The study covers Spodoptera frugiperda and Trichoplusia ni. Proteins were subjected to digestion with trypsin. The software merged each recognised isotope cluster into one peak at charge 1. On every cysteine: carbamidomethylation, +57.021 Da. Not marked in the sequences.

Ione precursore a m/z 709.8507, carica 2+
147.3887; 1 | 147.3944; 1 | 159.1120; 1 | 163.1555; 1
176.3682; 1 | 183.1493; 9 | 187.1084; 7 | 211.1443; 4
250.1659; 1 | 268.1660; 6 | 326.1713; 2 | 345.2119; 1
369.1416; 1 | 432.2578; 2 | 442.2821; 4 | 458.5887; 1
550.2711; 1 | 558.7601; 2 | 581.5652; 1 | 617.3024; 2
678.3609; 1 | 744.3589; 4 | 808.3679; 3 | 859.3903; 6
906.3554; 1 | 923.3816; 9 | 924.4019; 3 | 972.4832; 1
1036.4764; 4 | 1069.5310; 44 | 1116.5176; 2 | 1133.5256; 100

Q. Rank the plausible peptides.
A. VSVPIDM[Oxidation]NDREK
Confidence: 0.99

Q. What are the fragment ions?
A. 1133.5256 -> y(9), 1069.5310 -> y(9)-CH4SO, 183.1493 -> internal PI-CO, 923.3816 -> y(7), 187.1084 -> b(2), 268.1660 -> b(3)-H2O, 859.3903 -> y(7)-CH4SO, 1036.4764 -> y(8), 211.1443 -> internal PI, 808.3679 -> y(6), 432.2578 -> y(3), 326.1713 -> internal PID, 558.7601 -> y(9)-NH3^2+, 906.3554 -> y(7)-NH3, 972.4832 -> y(8)-CH4SO, 159.1120 -> a(2)